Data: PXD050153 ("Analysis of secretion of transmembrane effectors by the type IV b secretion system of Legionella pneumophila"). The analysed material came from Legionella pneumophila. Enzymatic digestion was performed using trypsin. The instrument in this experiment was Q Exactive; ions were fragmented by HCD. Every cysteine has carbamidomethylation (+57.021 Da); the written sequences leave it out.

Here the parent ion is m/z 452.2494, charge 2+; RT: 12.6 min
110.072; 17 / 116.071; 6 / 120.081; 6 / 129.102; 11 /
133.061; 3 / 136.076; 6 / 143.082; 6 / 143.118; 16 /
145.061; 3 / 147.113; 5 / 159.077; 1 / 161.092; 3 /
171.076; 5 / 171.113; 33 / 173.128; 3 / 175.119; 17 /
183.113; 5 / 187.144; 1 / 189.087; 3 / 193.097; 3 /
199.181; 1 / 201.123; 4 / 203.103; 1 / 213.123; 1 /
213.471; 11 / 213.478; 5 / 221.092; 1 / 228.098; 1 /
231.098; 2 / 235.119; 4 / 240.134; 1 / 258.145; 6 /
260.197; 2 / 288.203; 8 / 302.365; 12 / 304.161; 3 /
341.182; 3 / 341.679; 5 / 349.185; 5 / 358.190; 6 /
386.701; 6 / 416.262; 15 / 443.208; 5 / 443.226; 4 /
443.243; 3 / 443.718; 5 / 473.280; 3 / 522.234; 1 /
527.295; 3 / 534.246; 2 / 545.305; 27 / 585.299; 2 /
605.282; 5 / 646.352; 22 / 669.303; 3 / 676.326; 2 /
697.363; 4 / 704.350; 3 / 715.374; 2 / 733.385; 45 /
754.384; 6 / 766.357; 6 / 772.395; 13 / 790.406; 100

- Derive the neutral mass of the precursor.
  902.484 Da; that is (m/z − 1.00728) times 2.

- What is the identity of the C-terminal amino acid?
  R = arginine.

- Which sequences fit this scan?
  LGSTEQLR (99%)

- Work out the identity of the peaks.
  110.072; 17 unassigned / 116.071; 6 unassigned / 120.081; 6 unassigned / 129.102; 11 unassigned /
133.061; 3 unassigned / 136.076; 6 unassigned / 143.082; 6 unassigned / 143.118; 16 a2 /
145.061; 3 internal GS / 147.113; 5 unassigned / 159.077; 1 unassigned / 161.092; 3 internal ST-CO /
171.076; 5 internal ST-H2O / 171.113; 33 b2 / 173.128; 3 unassigned / 175.119; 17 y1 /
183.113; 5 unassigned / 187.144; 1 unassigned / 189.087; 3 internal ST / 193.097; 3 unassigned /
199.181; 1 unassigned / 201.123; 4 unassigned / 203.103; 1 internal TE-CO / 213.123; 1 unassigned /
213.471; 11 unassigned / 213.478; 5 unassigned / 221.092; 1 unassigned / 228.098; 1 unassigned /
231.098; 2 internal TE / 235.119; 4 unassigned / 240.134; 1 b3-H2O / 258.145; 6 b3 /
260.197; 2 unassigned / 288.203; 8 y2 / 302.365; 12 unassigned / 304.161; 3 unassigned /
341.182; 3 b4-H2O / 341.679; 5 unassigned / 349.185; 5 unassigned / 358.190; 6 y6-H2O++ /
386.701; 6 y7-H2O++ / 416.262; 15 y3 / 443.208; 5 unassigned / 443.226; 4 unassigned /
443.243; 3 p-H2O++ / 443.718; 5 unassigned / 473.280; 3 unassigned / 522.234; 1 unassigned /
527.295; 3 y4-H2O / 534.246; 2 unassigned / 545.305; 27 y4 / 585.299; 2 unassigned /
605.282; 5 unassigned / 646.352; 22 y5 / 669.303; 3 unassigned / 676.326; 2 unassigned /
697.363; 4 unassigned / 704.350; 3 unassigned / 715.374; 2 y6-H2O / 733.385; 45 y6 /
754.384; 6 unassigned / 766.357; 6 unassigned / 772.395; 13 y7-H2O / 790.406; 100 y7